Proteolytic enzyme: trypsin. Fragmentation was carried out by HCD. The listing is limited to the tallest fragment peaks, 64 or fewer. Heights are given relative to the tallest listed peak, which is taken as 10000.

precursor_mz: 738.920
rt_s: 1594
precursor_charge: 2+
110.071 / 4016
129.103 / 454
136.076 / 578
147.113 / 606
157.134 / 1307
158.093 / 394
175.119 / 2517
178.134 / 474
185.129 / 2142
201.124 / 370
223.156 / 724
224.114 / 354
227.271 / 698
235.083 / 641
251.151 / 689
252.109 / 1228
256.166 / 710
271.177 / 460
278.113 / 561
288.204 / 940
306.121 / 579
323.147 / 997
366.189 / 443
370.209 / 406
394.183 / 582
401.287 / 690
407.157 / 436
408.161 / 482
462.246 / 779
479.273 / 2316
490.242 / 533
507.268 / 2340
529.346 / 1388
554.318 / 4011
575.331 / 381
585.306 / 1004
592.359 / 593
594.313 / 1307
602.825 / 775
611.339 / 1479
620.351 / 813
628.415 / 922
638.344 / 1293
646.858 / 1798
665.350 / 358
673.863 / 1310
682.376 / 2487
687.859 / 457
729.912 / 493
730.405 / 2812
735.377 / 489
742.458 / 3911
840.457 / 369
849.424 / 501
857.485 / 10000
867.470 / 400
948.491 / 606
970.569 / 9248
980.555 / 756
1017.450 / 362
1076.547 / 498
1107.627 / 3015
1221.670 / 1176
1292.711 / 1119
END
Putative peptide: IAANHIDNVQIIR
Confidence: confident
PTMs: none | Theoretical neutral mass: 1475.8209 Da | Intensity explained: 86% | Bond coverage: 12 of 12 | Observed mass: 1475.825 Da
Fragment matches: immonium H 110.071, a2 157.134, y1-NH3 158.093, y1 175.119, b2 185.129, internal HI-CO 223.156, internal NH-CO 224.114, internal HI 251.151, internal NH 252.109, b3 256.166, y2-NH3 271.177, y2 288.204, internal ANH 323.147, b4 370.209, internal AANH 394.183, y3 401.287, a5 479.273, b5-NH3 490.242, b5 507.268, y4 529.346, y9^2 554.318, a6 592.359, y10-NH3^2 602.825, y10^2 611.339, b6 620.351, y5 628.415, y11-NH3^2 638.344, y11^2 646.858, y12-NH3^2 673.863, y12^2 682.376, precursor-H2O^2 729.912, precursor-NH3^2 730.405, b7 735.377, y6 742.458, y7-NH3 840.457, b8 849.424, y7 857.485, b9 948.491, y8 970.569, b10 1076.547, y9 1107.627, y10 1221.670, y11 1292.711